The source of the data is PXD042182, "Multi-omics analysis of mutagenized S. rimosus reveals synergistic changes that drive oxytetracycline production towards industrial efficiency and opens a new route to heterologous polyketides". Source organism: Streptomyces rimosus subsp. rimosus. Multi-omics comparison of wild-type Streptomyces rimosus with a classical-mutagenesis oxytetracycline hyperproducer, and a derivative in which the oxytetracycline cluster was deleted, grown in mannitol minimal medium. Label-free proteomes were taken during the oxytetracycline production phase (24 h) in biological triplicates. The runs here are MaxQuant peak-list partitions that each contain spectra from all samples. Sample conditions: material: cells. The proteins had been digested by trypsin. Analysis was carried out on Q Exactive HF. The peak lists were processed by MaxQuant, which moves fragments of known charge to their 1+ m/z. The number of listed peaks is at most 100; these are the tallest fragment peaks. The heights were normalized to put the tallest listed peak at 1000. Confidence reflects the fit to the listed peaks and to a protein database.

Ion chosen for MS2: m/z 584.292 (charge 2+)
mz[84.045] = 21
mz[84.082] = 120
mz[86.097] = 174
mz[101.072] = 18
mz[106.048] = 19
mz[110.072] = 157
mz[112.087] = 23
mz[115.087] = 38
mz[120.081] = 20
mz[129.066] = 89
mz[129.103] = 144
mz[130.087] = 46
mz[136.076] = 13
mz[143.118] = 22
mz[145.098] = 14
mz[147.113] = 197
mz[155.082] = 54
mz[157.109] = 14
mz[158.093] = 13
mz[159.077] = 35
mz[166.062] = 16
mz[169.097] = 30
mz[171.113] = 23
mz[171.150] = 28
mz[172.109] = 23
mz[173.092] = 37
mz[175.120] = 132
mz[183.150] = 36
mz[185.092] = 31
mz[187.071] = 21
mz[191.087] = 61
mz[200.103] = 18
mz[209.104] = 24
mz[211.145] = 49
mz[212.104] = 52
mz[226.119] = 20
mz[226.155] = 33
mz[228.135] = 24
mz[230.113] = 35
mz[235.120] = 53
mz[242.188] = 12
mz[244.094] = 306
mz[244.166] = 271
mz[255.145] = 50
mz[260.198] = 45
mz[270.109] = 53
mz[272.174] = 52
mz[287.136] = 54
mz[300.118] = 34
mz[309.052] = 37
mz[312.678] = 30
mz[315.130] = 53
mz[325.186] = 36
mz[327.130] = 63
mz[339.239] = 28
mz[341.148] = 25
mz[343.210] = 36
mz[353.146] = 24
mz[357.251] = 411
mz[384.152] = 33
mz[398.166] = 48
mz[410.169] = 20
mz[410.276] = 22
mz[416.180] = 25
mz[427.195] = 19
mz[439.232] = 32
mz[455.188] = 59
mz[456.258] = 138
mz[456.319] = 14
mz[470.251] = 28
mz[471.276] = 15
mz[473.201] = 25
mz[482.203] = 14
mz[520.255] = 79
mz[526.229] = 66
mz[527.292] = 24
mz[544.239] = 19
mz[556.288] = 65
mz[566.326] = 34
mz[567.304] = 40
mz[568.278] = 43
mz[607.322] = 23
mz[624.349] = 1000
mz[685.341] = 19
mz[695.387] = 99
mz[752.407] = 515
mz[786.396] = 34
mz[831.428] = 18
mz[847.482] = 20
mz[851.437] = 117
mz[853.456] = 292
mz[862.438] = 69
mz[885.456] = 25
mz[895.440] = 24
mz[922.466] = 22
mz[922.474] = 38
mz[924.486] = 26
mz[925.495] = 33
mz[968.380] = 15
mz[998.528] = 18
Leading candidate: AGDATGAPAPSPR (prob. 99%)
Mods: none
Theoretical neutral mass: 1166.5680 Da
Cleavages seen: 10 of 12
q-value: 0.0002
Species: Streptomyces rimosus
Order not shown by the fragments: A1-G2, P10-S11
Ion assignments: y6 624.349; y8 752.407; b3 244.094; y9 853.456; y4 456.258; y1 175.120; y7 695.387; b2 129.066; b7-H2O 526.229; b6-H2O 455.188; internal AT-H2O 155.082; a4 287.136; b4 315.130; internal ATG-H2O 212.104; y2 272.174; y2-NH3 255.145; b5-H2O 398.166; internal AT 173.092; internal TG 159.077; internal ATG 230.113; y4-NH3 439.232; internal PS 185.092; y6++ 312.678; internal AP 169.097; y10 924.486; b5 416.180; b6 473.201; y5 527.292; y6-NH3 607.322; Imm-R-NH3 112.087; internal DA 187.071; internal GAP 226.119; b7 544.239; a2 101.072; internal AT-CO 145.098; y1-H2O 157.109; y1-NH3 158.093